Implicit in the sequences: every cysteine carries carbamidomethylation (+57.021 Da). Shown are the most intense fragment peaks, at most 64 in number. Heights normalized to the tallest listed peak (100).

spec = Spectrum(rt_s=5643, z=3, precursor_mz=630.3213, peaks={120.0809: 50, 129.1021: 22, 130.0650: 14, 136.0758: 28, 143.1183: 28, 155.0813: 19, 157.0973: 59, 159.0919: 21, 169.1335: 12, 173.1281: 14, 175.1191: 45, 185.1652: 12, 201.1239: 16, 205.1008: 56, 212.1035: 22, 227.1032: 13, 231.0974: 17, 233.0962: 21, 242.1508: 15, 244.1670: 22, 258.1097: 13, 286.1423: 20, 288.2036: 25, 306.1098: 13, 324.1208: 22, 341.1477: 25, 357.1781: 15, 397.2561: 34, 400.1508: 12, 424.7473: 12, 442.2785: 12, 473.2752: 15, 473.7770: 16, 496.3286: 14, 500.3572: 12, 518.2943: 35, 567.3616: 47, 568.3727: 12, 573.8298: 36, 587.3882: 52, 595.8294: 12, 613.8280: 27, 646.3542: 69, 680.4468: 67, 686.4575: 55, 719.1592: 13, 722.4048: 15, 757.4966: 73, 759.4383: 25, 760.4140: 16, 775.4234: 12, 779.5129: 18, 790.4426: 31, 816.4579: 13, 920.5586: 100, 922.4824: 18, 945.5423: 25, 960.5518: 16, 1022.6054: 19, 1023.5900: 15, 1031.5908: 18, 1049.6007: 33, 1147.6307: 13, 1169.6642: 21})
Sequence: TMTEEQFDQVIAVHLK
How sure: firm
Lower-ranked matches: none
Modifications: none; Molecular formula: C83H133N21O27S; Mass error: +1.1 ppm; Cleavages seen: 8 of 15; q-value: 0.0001; From protein: Uncharacterized oxidoreductase Rv1350 (fabG2, P9WGR9); Taxon: Mycobacterium tuberculosis; Order taken from the database: T1-M2, T3-Q6, D8-Q9, H14-K16
Explained peaks: 397.2561 (y3), 496.3286 (y4), 567.3616 (y5), 680.4468 (y6), 779.5129 (y7), 1022.6054 (y9), 1169.6642 (y10), 233.0962 (b2), 129.1021 (y1-H2O), 205.1008 (a2), 120.0809 (F immonium)

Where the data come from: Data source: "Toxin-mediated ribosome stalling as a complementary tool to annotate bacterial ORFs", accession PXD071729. The origin of the sample is Mycobacterium tuberculosis H37Rv. Digestion of the proteins employed trypsin. Mass spectrometer used: Orbitrap Eclipse.